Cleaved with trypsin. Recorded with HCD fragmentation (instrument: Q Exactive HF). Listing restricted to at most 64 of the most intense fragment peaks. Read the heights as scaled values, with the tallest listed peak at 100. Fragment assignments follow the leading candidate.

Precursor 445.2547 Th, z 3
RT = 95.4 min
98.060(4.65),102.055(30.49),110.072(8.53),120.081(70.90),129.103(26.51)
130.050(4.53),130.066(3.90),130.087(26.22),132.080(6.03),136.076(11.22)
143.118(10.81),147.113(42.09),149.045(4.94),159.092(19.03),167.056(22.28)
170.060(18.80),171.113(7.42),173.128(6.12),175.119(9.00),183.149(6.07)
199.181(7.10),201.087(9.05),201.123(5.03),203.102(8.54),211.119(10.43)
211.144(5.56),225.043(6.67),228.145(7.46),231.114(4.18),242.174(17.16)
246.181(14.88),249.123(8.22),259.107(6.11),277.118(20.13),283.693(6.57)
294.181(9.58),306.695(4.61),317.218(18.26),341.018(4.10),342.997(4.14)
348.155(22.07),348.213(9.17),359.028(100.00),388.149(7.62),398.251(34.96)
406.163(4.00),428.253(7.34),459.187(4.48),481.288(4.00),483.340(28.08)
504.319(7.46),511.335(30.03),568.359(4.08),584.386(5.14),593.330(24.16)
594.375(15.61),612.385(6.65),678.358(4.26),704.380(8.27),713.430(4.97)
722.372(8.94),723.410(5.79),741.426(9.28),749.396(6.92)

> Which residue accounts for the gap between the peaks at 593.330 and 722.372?
It works out to 129.042, which fits glutamate (E) (residue mass 129.043).

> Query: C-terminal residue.
That is lysine (K).

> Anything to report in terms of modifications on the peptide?
No, none to report.

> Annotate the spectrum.
ion	m/z
y1+ +K	147.113
y2+ +V	246.181
y3+ +A	317.218
y5+ +FE	593.330
y6+ +E	722.372
b2+ +AR	228.145
b4+ +LG	398.251
b5+ +L	511.335
b6+ +T	612.385
b6++	306.695
b7+ +E	741.426
y1-H2O+	129.103
y1-NH3+	130.087
y4-H2O+	428.253
b2-NH3+	211.119
b6-H2O+	594.375
b7-H2O+	723.410
a5+	483.340
a6+	584.386
a7+	713.430
int(FEA)	348.155
int(EFE-H2O)	388.149
int(EFE)	406.163
Imm-E	102.055
Imm-F	120.081

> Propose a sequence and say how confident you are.
* ARLGLTEFEAVK (prob. 0.99)

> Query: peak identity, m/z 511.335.
That peak, m/z 511.335, is b5+: the first 5 residues (ARLGL), charge 1+.

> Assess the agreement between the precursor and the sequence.
+1.6 ppm, based on a calculated m/z of 445.2540.

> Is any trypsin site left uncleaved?
1, on the C-terminal side of R2.